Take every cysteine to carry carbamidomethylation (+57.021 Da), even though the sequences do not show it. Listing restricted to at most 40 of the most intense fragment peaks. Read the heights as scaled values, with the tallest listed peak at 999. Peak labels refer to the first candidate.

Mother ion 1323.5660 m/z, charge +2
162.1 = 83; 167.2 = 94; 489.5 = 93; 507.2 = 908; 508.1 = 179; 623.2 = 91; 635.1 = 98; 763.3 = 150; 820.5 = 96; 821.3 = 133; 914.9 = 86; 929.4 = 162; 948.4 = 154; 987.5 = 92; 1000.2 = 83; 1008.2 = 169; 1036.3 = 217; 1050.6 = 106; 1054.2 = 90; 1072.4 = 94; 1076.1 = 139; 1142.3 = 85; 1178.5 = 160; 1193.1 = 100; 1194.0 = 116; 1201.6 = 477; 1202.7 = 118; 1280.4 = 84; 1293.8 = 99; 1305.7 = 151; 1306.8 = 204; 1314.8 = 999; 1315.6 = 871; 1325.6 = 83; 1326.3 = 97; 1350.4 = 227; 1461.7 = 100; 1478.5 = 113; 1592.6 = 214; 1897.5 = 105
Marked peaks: y4 507.2; y5 635.1; y6 763.3; y7 820.5; y8 948.4; y10 1178.5; y11 1293.8; y12 1350.4; y13 1478.5; y14 1592.6; y16(2+) 929.4; y21(2+) 1201.6; b9 1054.2; y1-H2O 167.2; y13-NH3 1461.7; b9-H2O 1036.3; parent-H2O(2+) 1314.8; y4 M+1 508.1
Peptide: EDGNEEDK(+8)ENQGDETQGQQPPQR(+10) (99%)
PTMs: a heavy SILAC label on K8 and a heavy SILAC label on R23
Chemical formula: C90[13C]12H158N28[15N]6O48
Theoretical neutral mass: 2645.1192 Da
Bond coverage: 12 of 22
Species: Homo sapiens
Measured neutral mass: 2645.117 Da
Order taken from the database: E1-D2, G3-D7, K8-E9, E14-T15, P20-R23

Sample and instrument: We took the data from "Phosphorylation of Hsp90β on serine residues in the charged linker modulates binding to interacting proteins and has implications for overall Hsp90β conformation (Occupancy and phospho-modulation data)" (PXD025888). Sample from Homo sapiens. Data were collected on Orbitrap Fusion. MS2 resolution: low (0.5 m/z tolerance).